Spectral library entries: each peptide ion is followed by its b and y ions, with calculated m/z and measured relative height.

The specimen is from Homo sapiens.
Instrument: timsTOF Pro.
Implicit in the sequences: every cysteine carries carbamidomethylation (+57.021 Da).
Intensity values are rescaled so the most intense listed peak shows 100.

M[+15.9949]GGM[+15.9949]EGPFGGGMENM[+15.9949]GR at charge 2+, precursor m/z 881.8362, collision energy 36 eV
493.219	66	y4
538.164	86	b5
595.185	52	b6
622.261	82	y5
810.323	98	y7
839.306	23	b8
867.345	100	y8
924.366	68	y9
953.349	16	b10
1071.435	36	y10
1168.487	68	y11